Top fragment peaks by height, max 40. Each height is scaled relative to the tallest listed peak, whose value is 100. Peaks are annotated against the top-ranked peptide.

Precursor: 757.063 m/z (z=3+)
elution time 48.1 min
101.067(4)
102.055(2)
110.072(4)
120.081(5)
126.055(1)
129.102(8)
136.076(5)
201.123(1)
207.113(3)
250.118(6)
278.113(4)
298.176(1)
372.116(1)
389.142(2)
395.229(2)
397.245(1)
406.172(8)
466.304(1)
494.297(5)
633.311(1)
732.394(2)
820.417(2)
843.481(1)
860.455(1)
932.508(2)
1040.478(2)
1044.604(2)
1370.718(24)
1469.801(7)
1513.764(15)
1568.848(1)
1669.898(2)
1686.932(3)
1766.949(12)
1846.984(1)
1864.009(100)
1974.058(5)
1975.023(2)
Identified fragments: 633.311 -> y(5), 732.394 -> y(6), 1044.604 -> y(9), 1370.718 -> y(13), 1469.801 -> y(14), 1568.848 -> y(15), 1669.898 -> y(16), 1766.949 -> y(17), 1864.009 -> y(18), 932.508 -> y(18)^2, 278.113 -> b(2), 406.172 -> b(3), 1846.984 -> y(18)-NH3, 389.142 -> b(3)-NH3, 1974.058 -> b(19)-H2O, 1975.023 -> b(19)-NH3, 250.118 -> a(2), 201.123 -> int TV, 298.176 -> int PTV, 395.229 -> int PPTV, 397.245 -> int PTVV, 494.297 -> int PPTVV, 136.076 -> imm(Y)
First choice: NYQPPTVVPGGDLAKVQRAVC[+57.0215] (high)
Mods: carbamidomethylation on C21
Monoisotopic mass: 2268.1685 Da
Bond coverage: 10 of 20

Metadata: The sample under study is from Homo sapiens. Sample details: material: jejunum biopsy tissue; extract: peptides, guanidine HCl homogenate, acetonitrile precipitation, HLB solid phase extraction, reduced and alkylated. Digestion: none; peptides measured without protease treatment. Recorded on Q Exactive.